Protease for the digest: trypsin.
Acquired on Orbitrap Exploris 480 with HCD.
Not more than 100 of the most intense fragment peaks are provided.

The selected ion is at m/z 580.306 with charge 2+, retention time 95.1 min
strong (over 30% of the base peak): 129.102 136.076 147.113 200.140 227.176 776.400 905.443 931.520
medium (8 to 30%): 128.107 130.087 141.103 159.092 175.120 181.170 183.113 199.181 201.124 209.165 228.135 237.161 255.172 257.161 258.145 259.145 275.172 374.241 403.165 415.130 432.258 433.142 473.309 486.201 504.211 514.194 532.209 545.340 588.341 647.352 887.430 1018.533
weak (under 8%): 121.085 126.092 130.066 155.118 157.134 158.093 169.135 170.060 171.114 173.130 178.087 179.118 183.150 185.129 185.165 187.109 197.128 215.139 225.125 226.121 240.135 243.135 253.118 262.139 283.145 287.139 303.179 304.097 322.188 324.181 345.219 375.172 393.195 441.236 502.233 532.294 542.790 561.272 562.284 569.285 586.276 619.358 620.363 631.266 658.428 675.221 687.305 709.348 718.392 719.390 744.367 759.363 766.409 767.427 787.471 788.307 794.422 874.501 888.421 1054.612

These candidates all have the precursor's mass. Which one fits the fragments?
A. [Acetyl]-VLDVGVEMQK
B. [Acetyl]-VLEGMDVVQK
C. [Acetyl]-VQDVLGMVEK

[Acetyl]-VLEGMDVVQK, labeled B. Count of matched b and y ions: 5 for A, 11 for B and 2 for C.

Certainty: good, 85%
Ion assignments:
147.113	y1
275.172	y2
374.241	y3
473.309	y4
588.341	y5
776.400	y7
905.443	y8
1018.533	y9
255.172	b2
441.236	b4
687.305	b6
129.102	y1-H2O
130.087	y1-NH3
257.161	y2-H2O
258.145	y2-NH3
887.430	y8-H2O
888.421	y8-NH3
237.161	b2-H2O
227.176	a2
304.097	GMD internal
403.165	GMDV internal
433.142	EGMD internal